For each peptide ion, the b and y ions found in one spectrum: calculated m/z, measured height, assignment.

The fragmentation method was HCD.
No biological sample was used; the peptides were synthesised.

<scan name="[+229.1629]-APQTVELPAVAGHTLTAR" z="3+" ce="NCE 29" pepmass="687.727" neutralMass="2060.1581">
<mass>174.11 175.12 301.21 349.70 378.21 413.73 460.29 463.26 498.78 526.32 547.31 561.34 603.85 627.37 668.37 698.39 726.43 755.42 826.45 855.48 925.52 968.56 996.56 1093.61 1136.65 1206.70 1335.74 1363.78</mass>
<i>3 11 11 5 5 5 3 10 3 13 41 11 6 30 6 10 14 29 41 79 17 49 19 100 6 5 6 3</i>
<ann>"y_3^2" "y_1" "b_1" "y_6^2" "y_7^2" "y_8^2" "y_4" "y_9^2" "y_10^2" "b_3" "y_11^2" "y_5" "y_12^2" "b_4" "y_13^2" "y_6" "b_5" "y_7" "y_8" "b_6" "y_9" "b_7" "y_10" "y_11" "b_9" "y_12" "y_13" "b_12"</ann>
</scan>

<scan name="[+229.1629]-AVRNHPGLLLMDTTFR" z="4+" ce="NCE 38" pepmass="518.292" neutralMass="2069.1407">
<mass>175.12 269.83 321.19 322.19 335.71 358.88 404.24 423.24 452.77 481.28 524.28 537.82 594.36 639.31 650.91 770.35 773.94 807.48 883.43</mass>
<i>11 1 11 6 1 5 22 10 2 49 20 100 67 35 13 20 2 3 5</i>
<ann>"y_1" "b_5^3" "b_7^3" "y_2" "b_4^2" "b_8^3" "b_5^2" "y_3" "b_6^2" "b_7^2" "y_4" "b_8^2" "b_9^2" "y_5" "b_10^2" "y_6" "b_12^2" "b_5" "y_7"</ann>
</scan>

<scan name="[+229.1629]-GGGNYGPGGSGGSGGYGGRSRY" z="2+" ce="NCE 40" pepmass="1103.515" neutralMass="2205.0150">
<mass>287.19 338.18 344.21 401.23 425.21 515.28 581.32 678.34 735.36 764.85 832.42 846.38 889.44 903.40 934.93 946.46 1012.98 1033.49 1173.54 1348.61 1511.67</mass>
<i>25 11 19 21 9 100 5 66 69 9 5 6 13 5 5 12 17 11 7 5 5</i>
<ann>"b_1" "y_2" "b_2" "b_3" "y_3" "b_4" "y_4" "b_5" "b_6" "y_17^2" "b_7" "y_18^2" "b_8" "y_19^2" "b_20^2" "b_9" "b_21^2" "b_10" "y_12" "b_15" "b_16"</ann>
</scan>

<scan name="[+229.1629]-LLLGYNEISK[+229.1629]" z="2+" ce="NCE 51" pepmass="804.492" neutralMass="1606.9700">
<mass>343.25 376.28 456.34 463.31 569.42 576.39 626.44 789.51 903.55</mass>
<i>100 10 43 12 12 3 12 2 2</i>
<ann>"b_1" "y_1" "b_2" "y_2" "b_3" "y_3" "b_4" "b_5" "b_6"</ann>
</scan>